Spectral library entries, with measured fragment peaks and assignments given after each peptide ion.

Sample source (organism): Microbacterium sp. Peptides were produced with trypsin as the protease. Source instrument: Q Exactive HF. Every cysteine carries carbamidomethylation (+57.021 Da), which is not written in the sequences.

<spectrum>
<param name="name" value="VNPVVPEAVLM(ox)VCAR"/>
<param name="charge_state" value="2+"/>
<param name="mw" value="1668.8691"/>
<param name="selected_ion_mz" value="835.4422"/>
<Mz>136.076 169.098 169.134 171.149 175.119 197.095 197.129 199.144 212.103 214.119 214.154 227.102 249.124 268.165 268.201 283.176 294.145 296.197 298.141 311.172 313.186 322.139 365.220 382.244 393.214 395.265 397.209 406.189 410.240 421.208 464.288 481.312 492.279 505.259 509.308 765.376 800.438 864.437 871.485 935.486 1031.444 1064.525 1097.578 1146.551 1161.577 1196.636 1260.639 1359.693 1392.768 1456.759</Mz>
<RelativeIntensity>2 3 35 2 4 3 68 3 4 27 1 2 2 7 4 3 3 35 4 25 1 2 4 14 9 4 4 2 32 1 1 2 10 1 9 4 1 1 2 6 1 1 73 1 100 11 14 1 4 4</RelativeIntensity>
<ann>"" "" "int(PV-CO)" "int(VV-CO)" "y1" "b2-NH3" "int(PV)" "int(VV)" "int(NP)" "b2" "" "int(PE)" "" "" "" "a3" "b3-NH3" "int(PVV)" "int(PEA)" "b3" "" "" "" "a4" "b4-NH3" "" "int(VPEA)" "y3" "b4" "" "" "a5" "b5-NH3" "y4" "b5" "y6" "" "y7" "y8-CH4SO" "y8" "" "y9" "y10-CH4SO" "" "y10" "" "y11" "" "y13-CH4SO" "y13"</ann>
</spectrum>
Match probability: 99%